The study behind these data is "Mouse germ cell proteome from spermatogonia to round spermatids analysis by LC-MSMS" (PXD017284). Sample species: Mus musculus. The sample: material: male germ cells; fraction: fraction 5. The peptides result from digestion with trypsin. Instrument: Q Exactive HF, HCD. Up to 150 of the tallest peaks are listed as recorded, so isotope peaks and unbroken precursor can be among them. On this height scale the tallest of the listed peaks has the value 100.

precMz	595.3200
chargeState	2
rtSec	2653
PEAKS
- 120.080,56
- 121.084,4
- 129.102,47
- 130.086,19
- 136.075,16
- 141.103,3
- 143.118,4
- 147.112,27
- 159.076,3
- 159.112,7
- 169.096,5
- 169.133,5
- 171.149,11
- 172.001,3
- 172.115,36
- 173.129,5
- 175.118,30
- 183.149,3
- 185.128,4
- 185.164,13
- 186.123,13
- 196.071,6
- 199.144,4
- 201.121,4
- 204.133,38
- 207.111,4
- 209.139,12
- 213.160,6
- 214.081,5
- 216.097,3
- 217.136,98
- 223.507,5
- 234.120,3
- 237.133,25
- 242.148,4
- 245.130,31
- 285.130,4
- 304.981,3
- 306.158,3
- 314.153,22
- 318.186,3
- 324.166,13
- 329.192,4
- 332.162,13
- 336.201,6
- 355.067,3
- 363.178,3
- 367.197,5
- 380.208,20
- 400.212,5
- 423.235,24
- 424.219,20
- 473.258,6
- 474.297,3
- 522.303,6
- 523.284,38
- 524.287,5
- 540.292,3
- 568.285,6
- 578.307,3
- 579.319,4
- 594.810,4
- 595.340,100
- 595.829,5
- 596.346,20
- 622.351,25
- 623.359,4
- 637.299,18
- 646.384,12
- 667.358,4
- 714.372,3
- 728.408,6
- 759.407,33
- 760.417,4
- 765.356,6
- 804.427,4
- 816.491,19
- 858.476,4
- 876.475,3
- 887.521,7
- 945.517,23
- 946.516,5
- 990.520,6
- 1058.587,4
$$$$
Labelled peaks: 147.112 [y1+], 204.133 [y2+], 367.197 [y3+], 424.219 [y4+], 523.284 [y5+], 622.351 [y6+], 759.407 [y7+], 380.208 [y7++], 858.476 [y8+], 945.517 [y9+], 473.258 [y9++], 1058.587 [y10+], 245.130 [b2+], 332.162 [b3+], 568.285 [b5+], 667.358 [b6+], 129.102 [y1-H2O+], 130.086 [y1-NH3+], 186.123 [y2-H2O+], 314.153 [b3-H2O+], 217.136 [a2+], 540.292 [a5+], 171.149 [VV-CO internal], 173.129 [LS-CO internal], 199.144 [VV internal], 201.121 [LS internal], 209.139 [VH-CO internal], 237.133 [VH internal], 324.166 [SVH internal], 336.201 [VHV internal], 423.235 [SVHV internal], 136.075 [immonium Y], 524.287 [y5+ M+1], 623.359 [y6+ M+1], 760.417 [y7+ M+1], 946.516 [y9+ M+1]
Ranked matches:
- MLSVHVVGYGK	0.99
Modified residues: none
Formula: C54H88N14O14S
Calculated monoisotopic mass: 1188.6325 Da
Mass error: -5.9 ppm
Intensity explained: 58%
Backbone bonds with an ion: 10 of 10
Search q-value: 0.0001
From protein: Nardilysin (Nrdc, Q8BHG1)
Protein positions: 1093-1103
Taxon: Mus musculus
Precursor neutral mass: 1188.625 Da
Stretches of unproven order: none